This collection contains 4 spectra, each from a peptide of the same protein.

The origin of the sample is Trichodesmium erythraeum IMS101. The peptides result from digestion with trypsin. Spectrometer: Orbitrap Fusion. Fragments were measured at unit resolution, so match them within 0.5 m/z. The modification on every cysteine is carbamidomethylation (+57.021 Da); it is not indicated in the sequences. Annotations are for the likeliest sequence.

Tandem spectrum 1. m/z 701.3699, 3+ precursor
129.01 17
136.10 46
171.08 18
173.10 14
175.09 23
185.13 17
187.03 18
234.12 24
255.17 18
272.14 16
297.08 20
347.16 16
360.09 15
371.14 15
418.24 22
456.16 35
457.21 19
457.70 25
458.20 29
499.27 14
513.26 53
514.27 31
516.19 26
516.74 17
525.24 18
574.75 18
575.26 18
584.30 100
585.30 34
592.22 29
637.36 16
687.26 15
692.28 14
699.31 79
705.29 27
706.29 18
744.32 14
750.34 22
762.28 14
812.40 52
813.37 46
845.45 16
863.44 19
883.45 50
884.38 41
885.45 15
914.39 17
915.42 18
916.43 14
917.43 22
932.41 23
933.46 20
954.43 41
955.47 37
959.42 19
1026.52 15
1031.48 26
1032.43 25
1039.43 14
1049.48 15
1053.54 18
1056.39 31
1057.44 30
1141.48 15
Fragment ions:
mz,ion
136.10,Y immonium
171.08,a2
175.09,y1
272.14,y2
456.16,y4
513.26,y5
516.19,b10-H2O 2+
525.24,b10 2+
574.75,b11 2+
584.30,y6
585.30,y6 isotope
592.22,b5
687.26,b6-H2O
699.31,y7
705.29,b6
744.32,b7-H2O
762.28,b7
812.40,y8
845.45,b8-H2O
863.44,b8
883.45,y9
932.41,b9-H2O
954.43,y10
1031.48,b10-H2O
1049.48,b10
1053.54,y11
Suggested sequence: TPYVMIGTSVVAAIDAGPSPR, secure, 99%

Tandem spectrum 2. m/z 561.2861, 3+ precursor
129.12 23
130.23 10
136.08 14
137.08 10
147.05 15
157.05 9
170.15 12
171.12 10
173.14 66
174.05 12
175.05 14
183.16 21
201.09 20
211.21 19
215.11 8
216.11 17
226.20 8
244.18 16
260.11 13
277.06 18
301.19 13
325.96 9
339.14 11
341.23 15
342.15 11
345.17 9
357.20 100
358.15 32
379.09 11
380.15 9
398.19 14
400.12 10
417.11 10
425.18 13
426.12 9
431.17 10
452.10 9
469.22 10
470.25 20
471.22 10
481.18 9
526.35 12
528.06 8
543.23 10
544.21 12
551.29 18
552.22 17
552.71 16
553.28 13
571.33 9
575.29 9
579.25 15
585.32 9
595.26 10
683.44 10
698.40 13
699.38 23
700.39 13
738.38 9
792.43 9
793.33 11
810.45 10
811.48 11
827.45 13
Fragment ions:
mz,ion
136.08,Y immonium
147.05,y1
173.14,a2
201.09,b2
260.11,y2
357.20,y3
358.15,y3 isotope
398.19,b4-H2O
470.25,y4
551.29,a5
579.25,b5
585.32,y5
699.38,y6
700.39,y6 isotope
827.45,y7
Suggested sequence: SLTNYFEQNDIPLK, secure, 99%

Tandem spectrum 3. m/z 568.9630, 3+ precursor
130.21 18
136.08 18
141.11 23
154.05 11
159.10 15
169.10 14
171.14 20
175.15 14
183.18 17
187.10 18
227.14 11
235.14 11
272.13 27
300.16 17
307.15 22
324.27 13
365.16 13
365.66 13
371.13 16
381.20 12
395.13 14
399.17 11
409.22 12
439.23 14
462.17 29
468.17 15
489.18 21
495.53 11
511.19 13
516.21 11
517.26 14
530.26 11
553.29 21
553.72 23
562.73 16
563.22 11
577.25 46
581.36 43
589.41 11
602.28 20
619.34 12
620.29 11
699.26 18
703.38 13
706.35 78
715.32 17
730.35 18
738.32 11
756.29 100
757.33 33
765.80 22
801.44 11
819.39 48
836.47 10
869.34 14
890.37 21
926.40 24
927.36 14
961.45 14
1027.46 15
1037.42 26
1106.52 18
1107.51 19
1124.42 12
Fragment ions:
mz,ion
159.10,W immonium
183.18,y3 2+
272.13,a2
300.16,b2
365.16,y3
371.13,b3
468.17,b4
562.73,y11 2+
581.36,b5
619.34,y12 2+
699.26,y6
703.38,y14 2+
738.32,y7-H2O
756.29,y7
757.33,y7 isotope
836.47,b8
869.34,y8
926.40,y9
927.36,y9 isotope
1027.46,y10
1124.42,y11
Suggested sequence: LWAPLPTGIGSCSFAK, secure, 99%

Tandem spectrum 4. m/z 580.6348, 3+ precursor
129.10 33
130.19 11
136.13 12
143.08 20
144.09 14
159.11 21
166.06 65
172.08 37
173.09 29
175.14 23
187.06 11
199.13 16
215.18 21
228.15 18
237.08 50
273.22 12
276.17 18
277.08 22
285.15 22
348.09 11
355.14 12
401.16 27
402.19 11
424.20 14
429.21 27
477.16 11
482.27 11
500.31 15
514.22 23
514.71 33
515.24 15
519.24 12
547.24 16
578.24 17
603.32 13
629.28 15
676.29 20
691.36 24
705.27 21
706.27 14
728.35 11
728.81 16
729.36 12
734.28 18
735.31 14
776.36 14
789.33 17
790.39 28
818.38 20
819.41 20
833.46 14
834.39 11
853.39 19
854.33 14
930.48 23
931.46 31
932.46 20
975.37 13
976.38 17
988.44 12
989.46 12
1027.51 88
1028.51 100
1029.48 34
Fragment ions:
mz,ion
136.13,Y immonium
172.08,b2
175.14,y1
285.15,b3
514.71,y9 2+
603.32,y5
676.29,b13 2+
728.35,y13 2+
734.28,y6
833.46,y7
930.48,y8
1027.51,y9
Suggested sequence: NGIGAYHPPVMTIVDR, secure, 99%

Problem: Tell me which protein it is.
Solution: 3-dehydroquinate synthase (Tery_2977, Q110D9).

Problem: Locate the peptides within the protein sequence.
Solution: SLTNYFEQNDIPLK (106-119), TPYVMIGTSVVAAIDAGPSPR (178-198), NGIGAYHPPVMTIVDR (208-223), LWAPLPTGIGSCSFAK (393-408).

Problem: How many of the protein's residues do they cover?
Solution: They cover 67 of 449 residues (15%).